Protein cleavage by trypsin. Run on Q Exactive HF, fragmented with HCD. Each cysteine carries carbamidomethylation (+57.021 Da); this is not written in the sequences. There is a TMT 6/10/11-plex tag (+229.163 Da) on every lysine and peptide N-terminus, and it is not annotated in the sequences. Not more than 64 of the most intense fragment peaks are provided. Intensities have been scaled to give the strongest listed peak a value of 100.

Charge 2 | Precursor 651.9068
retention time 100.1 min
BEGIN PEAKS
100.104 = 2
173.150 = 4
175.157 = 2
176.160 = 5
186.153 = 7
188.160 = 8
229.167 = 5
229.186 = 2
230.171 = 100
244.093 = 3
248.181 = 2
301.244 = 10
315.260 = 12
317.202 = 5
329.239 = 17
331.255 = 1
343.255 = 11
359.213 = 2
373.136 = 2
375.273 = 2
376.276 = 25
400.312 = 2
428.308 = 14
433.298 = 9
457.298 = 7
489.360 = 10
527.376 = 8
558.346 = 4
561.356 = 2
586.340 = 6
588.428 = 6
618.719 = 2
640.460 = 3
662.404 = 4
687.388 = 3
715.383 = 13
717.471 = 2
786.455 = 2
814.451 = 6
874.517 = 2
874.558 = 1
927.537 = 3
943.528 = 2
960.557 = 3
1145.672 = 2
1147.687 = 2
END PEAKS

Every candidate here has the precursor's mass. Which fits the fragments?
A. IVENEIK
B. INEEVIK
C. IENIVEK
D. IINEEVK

Answer B: INEEVIK. Matched fragment ions of the b and y series: 6 for A, 11 for B, 6 for C and 4 for D.

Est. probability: 0.99
Ion assignments: 230.17 (intact tag); 315.26 (a(1)); 343.26 (b(1)); 373.14 (internal NEE); 376.28 (y(1)); 457.30 (b(2)); 489.36 (y(2)); 558.35 (a(3)); 586.34 (b(3)); 588.43 (y(3)); 687.39 (a(4)); 715.38 (b(4)); 717.47 (y(4)); 786.46 (a(5)); 814.45 (b(5)); 927.54 (b(6)); 943.53 (y(6)-NH3); 960.56 (y(6))